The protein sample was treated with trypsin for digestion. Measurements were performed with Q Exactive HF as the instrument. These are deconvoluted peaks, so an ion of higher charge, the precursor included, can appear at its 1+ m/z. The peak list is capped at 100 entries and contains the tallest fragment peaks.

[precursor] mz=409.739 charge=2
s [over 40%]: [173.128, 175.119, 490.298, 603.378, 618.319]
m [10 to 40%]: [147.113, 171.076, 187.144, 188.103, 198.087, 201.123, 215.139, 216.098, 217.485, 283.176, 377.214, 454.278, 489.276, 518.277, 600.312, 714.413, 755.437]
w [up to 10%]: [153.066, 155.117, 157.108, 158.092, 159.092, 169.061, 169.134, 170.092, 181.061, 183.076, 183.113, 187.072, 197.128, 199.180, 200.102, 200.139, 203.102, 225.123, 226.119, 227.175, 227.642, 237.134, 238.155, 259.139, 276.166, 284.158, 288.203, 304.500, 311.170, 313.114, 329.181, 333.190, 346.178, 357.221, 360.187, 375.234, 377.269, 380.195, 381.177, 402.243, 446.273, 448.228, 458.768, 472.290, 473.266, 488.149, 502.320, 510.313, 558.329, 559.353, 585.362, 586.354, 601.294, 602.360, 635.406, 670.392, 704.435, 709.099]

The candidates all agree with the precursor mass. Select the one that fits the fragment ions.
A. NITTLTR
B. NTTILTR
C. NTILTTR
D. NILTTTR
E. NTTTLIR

C, that is, NTILTTR.

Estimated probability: 0.99
Identified fragments:
490.298,y4
603.378,y5
175.119,y1
377.214,y3
188.103,a2
216.098,b2
198.087,b2-H2O
158.092,y1-NH3
259.139,y2-NH3
311.170,b3-H2O
704.435,y6
472.290,y4-H2O
360.187,y3-NH3
276.166,y2
473.266,y4-NH3
329.181,b3
157.108,y1-H2O
586.354,y5-NH3